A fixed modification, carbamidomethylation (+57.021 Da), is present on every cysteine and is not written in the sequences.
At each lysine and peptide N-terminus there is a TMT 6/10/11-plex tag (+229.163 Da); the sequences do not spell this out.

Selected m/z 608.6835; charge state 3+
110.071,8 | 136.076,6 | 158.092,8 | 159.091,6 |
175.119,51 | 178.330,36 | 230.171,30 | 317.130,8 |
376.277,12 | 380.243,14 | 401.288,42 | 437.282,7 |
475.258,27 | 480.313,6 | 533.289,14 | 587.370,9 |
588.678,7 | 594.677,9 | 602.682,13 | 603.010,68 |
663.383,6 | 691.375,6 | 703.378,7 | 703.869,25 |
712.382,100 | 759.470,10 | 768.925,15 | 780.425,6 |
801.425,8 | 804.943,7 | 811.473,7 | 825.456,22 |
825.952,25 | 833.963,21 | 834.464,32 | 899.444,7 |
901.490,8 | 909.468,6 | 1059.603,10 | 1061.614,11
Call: GKDREYTDIIR
Confidence: confident
Alternatives: none close
Modifications: only the fixed ones | Calculated monoisotopic mass: 1823.0307 Da | Mass error: -1.1 ppm | Matched intensity: 58% | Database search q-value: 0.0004 | From protein: Ubiquitin-conjugating enzyme E2 R1 (CDC34, P49427) | Residues: 156-166 | Species: Homo sapiens
Matched peaks:
136.076	immonium Y
158.092	y1-NH3
175.119	y1
230.171	intact tag
380.243	b3^2
401.288	y3
533.289	y8^2
602.682	precursor-H2O^3
603.010	precursor-NH3^3
703.378	b8-H2O^2
703.869	b8-NH3^2
712.382	b8^2
759.470	b3
768.925	b9^2
780.425	y6
909.468	y7

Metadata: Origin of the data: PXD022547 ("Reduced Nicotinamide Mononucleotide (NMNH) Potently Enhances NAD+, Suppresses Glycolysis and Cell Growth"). Taxonomy: Homo sapiens. Recorded for this sample: material: cultured cells. Enzyme: trypsin. Peptides were fragmented with HCD and the spectra were recorded on Orbitrap Fusion Lumos.